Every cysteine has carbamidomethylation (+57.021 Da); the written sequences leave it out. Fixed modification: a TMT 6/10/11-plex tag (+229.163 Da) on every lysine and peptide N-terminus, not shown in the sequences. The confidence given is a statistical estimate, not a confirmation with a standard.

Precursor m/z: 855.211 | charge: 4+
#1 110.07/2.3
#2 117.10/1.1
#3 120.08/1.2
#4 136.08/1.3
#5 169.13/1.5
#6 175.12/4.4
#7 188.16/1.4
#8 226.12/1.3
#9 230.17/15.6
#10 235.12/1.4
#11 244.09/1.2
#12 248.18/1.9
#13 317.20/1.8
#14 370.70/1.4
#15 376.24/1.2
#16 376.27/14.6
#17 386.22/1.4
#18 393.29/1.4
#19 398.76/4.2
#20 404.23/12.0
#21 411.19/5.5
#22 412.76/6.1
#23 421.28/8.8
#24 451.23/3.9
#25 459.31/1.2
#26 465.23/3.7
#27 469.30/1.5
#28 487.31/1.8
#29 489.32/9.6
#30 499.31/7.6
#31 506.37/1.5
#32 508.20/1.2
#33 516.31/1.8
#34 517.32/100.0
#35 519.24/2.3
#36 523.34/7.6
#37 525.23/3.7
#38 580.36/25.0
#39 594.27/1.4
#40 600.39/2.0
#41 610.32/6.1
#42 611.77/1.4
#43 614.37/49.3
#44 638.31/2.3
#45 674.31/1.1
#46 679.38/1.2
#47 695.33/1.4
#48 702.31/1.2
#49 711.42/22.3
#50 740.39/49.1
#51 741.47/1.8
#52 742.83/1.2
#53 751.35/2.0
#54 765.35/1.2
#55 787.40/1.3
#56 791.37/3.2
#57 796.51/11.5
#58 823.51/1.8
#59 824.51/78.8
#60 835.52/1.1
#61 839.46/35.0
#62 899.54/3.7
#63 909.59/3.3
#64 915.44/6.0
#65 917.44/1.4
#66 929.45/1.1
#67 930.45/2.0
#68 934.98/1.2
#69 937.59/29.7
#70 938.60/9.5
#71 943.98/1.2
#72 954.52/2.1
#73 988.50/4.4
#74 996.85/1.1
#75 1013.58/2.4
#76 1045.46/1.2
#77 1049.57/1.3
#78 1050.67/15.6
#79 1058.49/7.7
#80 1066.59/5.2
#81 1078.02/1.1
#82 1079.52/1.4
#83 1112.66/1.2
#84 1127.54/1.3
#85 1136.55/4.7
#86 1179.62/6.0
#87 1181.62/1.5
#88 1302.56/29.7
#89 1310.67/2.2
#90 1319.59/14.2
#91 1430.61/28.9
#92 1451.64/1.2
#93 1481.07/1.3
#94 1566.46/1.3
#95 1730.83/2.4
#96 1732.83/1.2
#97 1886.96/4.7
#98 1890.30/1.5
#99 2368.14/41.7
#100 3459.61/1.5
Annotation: y1 376.27 | y2 523.34 | y3 580.36 | y4 740.39 | y4++ 370.70 | y5 839.46 | y7 1066.59 | y8 1181.62 | y9 1310.67 | y13 1730.83 | y19 2368.14 | b1 317.20 | b2 404.23 | b3 517.32 | b4 614.37 | b5 711.42 | b6 824.51 | b7 937.59 | b8 1050.67 | y7-NH3 1049.57 | y18-NH3++ 1127.54 | b2-H2O 386.22 | b3-H2O 499.31 | a2 376.24 | a3 489.32 | a6 796.51 | a7 909.59 | internal PH 235.12 | internal EN 244.09 | internal PPSE 411.19 | internal LPPL 421.28 | internal PPSEN 525.23 | internal PPSENL 638.31 | Imm-H 110.07 | Imm-F 120.08 | whole tag 230.17
Top hit: SSLPPLLIPPSENLGPHEEDQVVCGFK (confidence 99%)
PTMs: only the fixed ones
Chemical formula: C148[13C]8H247N35[15N]2O46S
Theoretical neutral mass: 3416.8056 Da
Bonds covered: 17 of 26
From protein: ERBB receptor feedback inhibitor 1 (ERRFI1, Q9UJM3)
Residues: 90-116
Species: Homo sapiens
Observed mass: 3416.815 Da
Stretches of unproven order: P9-L14, G15-E18, Q21-V22

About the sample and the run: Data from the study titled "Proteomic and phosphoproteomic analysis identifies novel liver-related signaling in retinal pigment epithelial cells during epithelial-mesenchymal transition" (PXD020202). In terms of species, the sample is from Homo sapiens. Urea lysis, reduction/alkylation, trypsin digestion, TMT 10-plex labelling, high-pH reversed-phase fractionation (24 global, 12 Fe3+-IMAC phospho fractions), nano C18 LC on Q Exactive, data-dependent HCD top 12. The sample: strain: hiPSC-derived retinal pigment epithelium (from IMR-90 fibroblast iPSCs); material: cells. Proteins were subjected to digestion with trypsin. Instrument for these spectra: Q Exactive. Processing: isotope clusters collapsed and converted to charge 1; other peaks left as measured.